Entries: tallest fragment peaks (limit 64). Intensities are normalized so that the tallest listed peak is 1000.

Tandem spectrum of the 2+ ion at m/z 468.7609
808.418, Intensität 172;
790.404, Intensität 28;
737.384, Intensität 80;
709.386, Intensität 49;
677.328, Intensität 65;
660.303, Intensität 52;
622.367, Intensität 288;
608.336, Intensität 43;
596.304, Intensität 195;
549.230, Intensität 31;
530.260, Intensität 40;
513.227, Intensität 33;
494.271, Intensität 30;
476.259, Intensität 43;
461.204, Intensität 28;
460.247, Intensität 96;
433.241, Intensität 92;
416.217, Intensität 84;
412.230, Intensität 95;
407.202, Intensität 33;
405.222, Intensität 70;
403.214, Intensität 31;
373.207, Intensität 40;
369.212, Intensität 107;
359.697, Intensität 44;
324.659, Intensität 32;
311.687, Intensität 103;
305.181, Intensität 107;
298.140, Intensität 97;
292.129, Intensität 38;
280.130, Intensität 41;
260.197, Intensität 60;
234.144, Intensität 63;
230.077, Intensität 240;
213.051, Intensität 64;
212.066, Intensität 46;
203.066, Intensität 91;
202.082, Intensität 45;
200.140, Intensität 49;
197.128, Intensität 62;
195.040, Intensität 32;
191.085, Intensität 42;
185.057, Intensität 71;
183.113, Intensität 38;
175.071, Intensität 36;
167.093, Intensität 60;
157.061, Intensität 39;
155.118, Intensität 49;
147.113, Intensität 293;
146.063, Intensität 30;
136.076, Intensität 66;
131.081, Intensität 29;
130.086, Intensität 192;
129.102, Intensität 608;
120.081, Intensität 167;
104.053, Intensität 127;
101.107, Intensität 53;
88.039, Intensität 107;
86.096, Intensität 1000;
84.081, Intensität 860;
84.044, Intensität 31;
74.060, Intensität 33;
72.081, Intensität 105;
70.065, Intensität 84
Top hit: KAESNFLK
Certainty: 99%
Not ruled out: none found
Modified residues: none; Elemental formula: C42H69N11O13; Mass error: -0.4 ppm; Share of listed intensity explained: 56%
Fragment matches:
- 84.044: imm(E-H2O)
- 84.081: imm(K-NH3)
- 86.096: imm(L/I)
- 101.107: a1
- 120.081: imm(F)
- 129.102: y1-H2O
- 130.086: y1-NH3
- 147.113: y1
- 183.113: b2-NH3
- 200.140: b2
- 260.197: y2
- 416.217: b4
- 460.247: precursor-NH3^2
- 513.227: b5-NH3
- 530.260: b5
- 608.336: y5
- 660.303: b6-NH3
- 677.328: b6
- 737.384: y6
- 790.404: b7
- 808.418: y7

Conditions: Recorded for this sample: organism: Helicobacter pylori. Peptides were produced with trypsin as the protease.